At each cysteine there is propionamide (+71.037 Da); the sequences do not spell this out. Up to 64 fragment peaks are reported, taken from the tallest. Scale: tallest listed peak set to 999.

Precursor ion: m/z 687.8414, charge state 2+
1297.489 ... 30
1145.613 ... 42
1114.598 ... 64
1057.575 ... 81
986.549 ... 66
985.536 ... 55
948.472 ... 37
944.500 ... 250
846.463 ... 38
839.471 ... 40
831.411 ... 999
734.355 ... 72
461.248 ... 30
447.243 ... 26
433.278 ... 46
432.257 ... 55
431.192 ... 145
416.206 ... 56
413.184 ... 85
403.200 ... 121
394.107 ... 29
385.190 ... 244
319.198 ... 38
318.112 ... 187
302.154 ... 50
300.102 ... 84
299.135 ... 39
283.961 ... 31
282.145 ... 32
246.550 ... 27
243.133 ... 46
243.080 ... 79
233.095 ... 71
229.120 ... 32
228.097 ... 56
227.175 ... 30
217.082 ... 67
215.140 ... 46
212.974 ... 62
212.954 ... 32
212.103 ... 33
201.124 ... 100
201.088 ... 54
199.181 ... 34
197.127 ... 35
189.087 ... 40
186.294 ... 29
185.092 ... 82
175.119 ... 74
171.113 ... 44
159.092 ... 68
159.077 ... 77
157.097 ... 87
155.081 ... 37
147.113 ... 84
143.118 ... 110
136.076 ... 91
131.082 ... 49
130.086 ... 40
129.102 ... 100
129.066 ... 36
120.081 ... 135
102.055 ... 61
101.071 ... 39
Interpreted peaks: 175.119 -> y1+ +R | 461.248 -> y5+ | 734.355 -> y7+ +SW | 831.411 -> y8+ +P | 416.206 -> y8++ | 944.500 -> y9+ +I | 1057.575 -> y10+ +I | 1114.598 -> y11+ +G | 318.112 -> b3+ +EMG | 431.192 -> b4+ +I | 243.080 -> b2-H2O+ | 300.102 -> b3-H2O+ | 413.184 -> b4-H2O+ | 102.055 -> a1+ | 233.095 -> a2+ | 403.200 -> a4+ | 101.071 -> internal GA-CO | 129.066 -> internal GA | 143.118 -> internal GI-CO | 157.097 -> internal PS-CO | 171.113 -> internal GI | 185.092 -> internal PS | 199.181 -> internal II-CO | 227.175 -> internal II | 302.154 -> internal MGI | 159.092 -> immonium W
Candidate sequences:
  EMGIIPSWGGATR [90%]
PTMs: none; Elemental formula: C60H95N17O18S; Share of listed intensity explained: 59%; Cleavages seen: 7 of 12; Taxon: Bos taurus; Precursor neutral mass: 1373.668 Da; Order not shown by the fragments: E1-M2, S7-W8, G9-T12

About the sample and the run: The sample was taken from Bos taurus. The sample: strain: German Holstein; material: kidney cortex and medulla; medium: total mixed ration, 15% crude protein. Proteins were digested with trypsin. Spectrometer: Q Exactive HF.